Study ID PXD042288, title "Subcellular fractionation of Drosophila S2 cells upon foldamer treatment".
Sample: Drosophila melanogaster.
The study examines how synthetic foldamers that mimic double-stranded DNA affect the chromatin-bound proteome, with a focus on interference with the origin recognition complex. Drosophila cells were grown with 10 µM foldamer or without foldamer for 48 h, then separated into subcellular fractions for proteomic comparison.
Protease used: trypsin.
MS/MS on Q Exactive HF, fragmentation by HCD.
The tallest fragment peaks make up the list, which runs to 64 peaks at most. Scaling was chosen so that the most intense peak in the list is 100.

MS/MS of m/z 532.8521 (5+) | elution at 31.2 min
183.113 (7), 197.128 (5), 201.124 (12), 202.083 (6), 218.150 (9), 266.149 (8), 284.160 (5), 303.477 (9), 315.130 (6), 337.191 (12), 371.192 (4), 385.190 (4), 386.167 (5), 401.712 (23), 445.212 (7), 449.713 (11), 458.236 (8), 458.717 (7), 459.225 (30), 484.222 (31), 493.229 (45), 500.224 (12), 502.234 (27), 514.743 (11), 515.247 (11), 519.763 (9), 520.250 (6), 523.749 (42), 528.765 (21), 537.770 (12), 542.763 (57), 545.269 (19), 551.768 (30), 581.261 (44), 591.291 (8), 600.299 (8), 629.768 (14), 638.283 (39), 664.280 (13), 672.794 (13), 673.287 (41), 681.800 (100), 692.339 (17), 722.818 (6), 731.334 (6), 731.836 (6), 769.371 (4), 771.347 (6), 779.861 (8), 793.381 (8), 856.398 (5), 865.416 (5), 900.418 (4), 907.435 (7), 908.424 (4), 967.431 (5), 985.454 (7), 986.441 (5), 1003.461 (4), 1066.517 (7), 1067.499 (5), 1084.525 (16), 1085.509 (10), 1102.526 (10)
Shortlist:
1. EVGNHLHESVPVSNDEDENRVER (confidence 0.99)
Modifications: none
Elemental formula: C108H170N36O43
Precursor mass error: +0.7 ppm
Backbone bonds with an ion: 11 of 22
Protein match: serine--tRNA ligase (SerRS, Q9VQL1)
Protein positions: 136-158
Order not fixed by the main ion series: E1-E8, N19-R23
Marked peaks: 337.191 y5++ | 401.712 y6++ | 459.225 y7++ | 523.749 y8++ | 581.261 y9++ | 638.283 y10++ | 681.800 y11++ | 731.334 y12++ | 779.861 y13++ | 458.717 b8++ | 1003.461 b9 | 502.234 b9++ | 1102.526 b10 | 551.768 b10++ | 600.299 b11++ | 900.418 y7-NH3 | 514.743 y8-H2O++ | 629.768 y10-NH3++ | 672.794 y11-H2O++ | 673.287 y11-NH3++ | 722.818 y12-NH3++ | 771.347 y13-NH3++ | 769.371 b7-H2O | 385.190 b7-H2O++ | 449.713 b8-H2O++ | 985.454 b9-H2O | 986.441 b9-NH3 | 493.229 b9-H2O++ | 1084.525 b10-H2O | 1085.509 b10-NH3 | 542.763 b10-H2O++ | 591.291 b11-H2O++ | 201.124 a2 | 197.128 internal VP | 202.083 internal SN | 266.149 internal SVP-H2O | 284.160 internal SVP | 515.247 y8-H2O++ isotope | 731.836 y12++ isotope
Likely interfering peptide: GVNTFSPEGR, charge 2, m/z 532.26; its peaks: 458.236 y4 | 545.269 y5 | 692.339 y6 | 793.381 y7 | 907.435 y8